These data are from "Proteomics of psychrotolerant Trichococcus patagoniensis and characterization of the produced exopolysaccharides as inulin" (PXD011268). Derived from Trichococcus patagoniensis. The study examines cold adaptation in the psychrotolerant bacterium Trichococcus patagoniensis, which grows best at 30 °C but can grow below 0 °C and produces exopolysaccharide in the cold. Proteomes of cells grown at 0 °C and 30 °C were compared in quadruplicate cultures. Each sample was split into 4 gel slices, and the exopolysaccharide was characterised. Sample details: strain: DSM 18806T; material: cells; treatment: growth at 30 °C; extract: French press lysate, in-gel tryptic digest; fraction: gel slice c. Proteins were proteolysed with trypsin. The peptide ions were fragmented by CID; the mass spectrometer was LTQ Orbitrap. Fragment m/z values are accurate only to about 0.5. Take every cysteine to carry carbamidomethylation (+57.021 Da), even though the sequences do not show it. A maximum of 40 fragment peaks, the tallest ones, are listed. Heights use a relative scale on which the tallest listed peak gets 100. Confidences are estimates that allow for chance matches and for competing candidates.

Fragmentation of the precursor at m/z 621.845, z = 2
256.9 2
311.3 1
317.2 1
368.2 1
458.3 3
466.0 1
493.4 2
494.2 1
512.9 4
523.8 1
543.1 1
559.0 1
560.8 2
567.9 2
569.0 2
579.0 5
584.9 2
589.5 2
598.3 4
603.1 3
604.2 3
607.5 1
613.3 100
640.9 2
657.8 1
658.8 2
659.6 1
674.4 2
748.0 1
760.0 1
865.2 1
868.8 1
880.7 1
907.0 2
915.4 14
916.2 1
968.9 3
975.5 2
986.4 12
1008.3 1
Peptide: QKAPGSTVAGQAK
Est. probability: 0.90
Next best: n/a
Elemental formula: C52H91N17O18 | Intensity explained: 16% | Bonds covered: 3 of 12 | Protein's organism: Trichococcus patagoniensis | Precursor neutral mass: 1241.675 Da | Order taken from the database: Q1-K2, P4-S6, T7-K13
Fragment annotation: 915.4: y10, 458.3: y10^2, 986.4: y11 +A, 569.0: b6, 916.2: y10+i